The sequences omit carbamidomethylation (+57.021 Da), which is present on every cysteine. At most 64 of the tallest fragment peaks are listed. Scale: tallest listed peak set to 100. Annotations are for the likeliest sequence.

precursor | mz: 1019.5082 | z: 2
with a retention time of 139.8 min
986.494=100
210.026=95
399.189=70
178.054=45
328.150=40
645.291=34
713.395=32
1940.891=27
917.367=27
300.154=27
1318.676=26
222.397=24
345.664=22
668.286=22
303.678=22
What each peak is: 713.395 y6; 986.494 y9 +GSE; 328.150 b3 +(ac)-GDI; 399.189 b4 +A; 645.291 b6-18; 300.154 a3
Best hit: (ac)-GDIAYTYILGSEPALEQR
Chance of being right: 0.60
Neutral mass: 2037.002 Da

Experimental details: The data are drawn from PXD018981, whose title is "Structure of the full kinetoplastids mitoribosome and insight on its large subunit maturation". Species in the dataset: Leishmania tarentolae and Trypanosoma cruzi cruzi. enzyme=trypsin. Spectra were acquired on Q Exactive.